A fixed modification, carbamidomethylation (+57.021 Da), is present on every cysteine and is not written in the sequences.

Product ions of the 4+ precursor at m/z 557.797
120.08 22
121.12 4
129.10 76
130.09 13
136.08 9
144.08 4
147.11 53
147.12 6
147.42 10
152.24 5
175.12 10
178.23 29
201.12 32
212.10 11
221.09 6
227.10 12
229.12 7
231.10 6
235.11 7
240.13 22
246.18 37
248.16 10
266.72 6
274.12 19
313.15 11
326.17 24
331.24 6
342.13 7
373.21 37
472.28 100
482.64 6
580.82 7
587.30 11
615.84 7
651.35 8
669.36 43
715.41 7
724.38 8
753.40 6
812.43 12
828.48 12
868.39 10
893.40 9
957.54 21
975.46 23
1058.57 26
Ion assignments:
147.11,y1 +K
246.18,y2 +V
472.28,y4 +PE
587.30,y5 +D
715.41,y6 +K
828.48,y7 +L
957.54,y8 +E
1058.57,y9 +T
615.84,y11^2+ +AT
229.12,b2 +VE
669.36,b6
129.10,y1-H2O
130.09,y1-NH3
651.35,b6-H2O
326.17,b6-H2O^2+
812.43,b15-H2O^2+
201.12,a2
212.10,int PN
227.10,int PE
231.10,int TE
313.15,int PNT
Proposed peptides:
1) VEKPNTLDTATTELKDPEVK [firm]
Calculated mass: 2227.1584 Da | Intensity explained: 65% | Observed mass: 2227.159 Da

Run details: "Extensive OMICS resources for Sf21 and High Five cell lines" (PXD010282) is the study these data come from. Species listed for the study: Spodoptera frugiperda and Trichoplusia ni. Digestion of the proteins employed trypsin. Fragment m/z values are singly charged equivalents where a charge could be assigned, and as recorded otherwise.